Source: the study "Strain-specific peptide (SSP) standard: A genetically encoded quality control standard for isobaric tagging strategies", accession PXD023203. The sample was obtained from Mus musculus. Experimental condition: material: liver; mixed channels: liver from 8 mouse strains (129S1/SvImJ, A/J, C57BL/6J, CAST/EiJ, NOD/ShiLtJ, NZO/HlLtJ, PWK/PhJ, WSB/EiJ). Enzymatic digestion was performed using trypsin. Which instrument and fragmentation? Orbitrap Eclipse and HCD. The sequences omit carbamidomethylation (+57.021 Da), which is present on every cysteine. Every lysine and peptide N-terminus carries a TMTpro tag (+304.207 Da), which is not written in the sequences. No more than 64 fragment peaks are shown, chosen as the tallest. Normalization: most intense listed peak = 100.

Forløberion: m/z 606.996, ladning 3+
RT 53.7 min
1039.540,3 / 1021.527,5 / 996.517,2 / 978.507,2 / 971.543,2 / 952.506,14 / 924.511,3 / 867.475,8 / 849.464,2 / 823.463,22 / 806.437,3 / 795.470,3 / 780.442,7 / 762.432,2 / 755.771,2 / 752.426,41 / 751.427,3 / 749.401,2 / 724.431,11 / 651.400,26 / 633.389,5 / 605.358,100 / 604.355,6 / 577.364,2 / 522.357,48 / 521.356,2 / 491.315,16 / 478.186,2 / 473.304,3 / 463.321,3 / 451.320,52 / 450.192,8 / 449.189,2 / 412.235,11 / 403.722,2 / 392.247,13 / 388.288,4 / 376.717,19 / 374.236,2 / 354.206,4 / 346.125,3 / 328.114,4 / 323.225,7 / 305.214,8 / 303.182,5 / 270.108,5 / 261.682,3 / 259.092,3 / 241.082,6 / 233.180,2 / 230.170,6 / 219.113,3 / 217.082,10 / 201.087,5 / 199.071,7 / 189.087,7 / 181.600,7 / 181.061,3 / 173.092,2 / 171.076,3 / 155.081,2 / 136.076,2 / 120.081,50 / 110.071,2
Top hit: SVNFAESEEAK [high, 99%]
Calculated mass: 1817.9656 Da; Share of listed intensity explained: 81%; Precursor neutral mass: 1817.966 Da; Order not fixed by the main ion series: none
Peak annotations: 451.320 (y1) | 522.357 (y2) | 261.682 (y2^2) | 651.400 (y3) | 780.442 (y4) | 867.475 (y5) | 996.517 (y6) | 392.247 (b1) | 491.315 (b2) | 605.358 (b3) | 752.426 (b4) | 823.463 (b5) | 952.506 (b6) | 1039.540 (b7) | 633.389 (y3-18) | 762.432 (y4-18) | 849.464 (y5-18) | 978.507 (y6-18) | 473.304 (b2-18) | 806.437 (b5-17) | 1021.527 (b7-18) | 463.321 (a2) | 577.364 (a3) | 724.431 (a4) | 795.470 (a5) | 924.511 (a6) | 173.092 (internal AE-28) | 189.087 (internal ES-28) | 199.071 (internal ES-18) | 201.087 (internal AE) | 217.082 (internal ES) | 219.113 (internal FA) | 241.082 (internal EE-18) | 259.092 (internal EE) | 328.114 (internal ESE-18) | 346.125 (internal ESE) | 120.081 (Imm-F) | 305.214 (whole tag)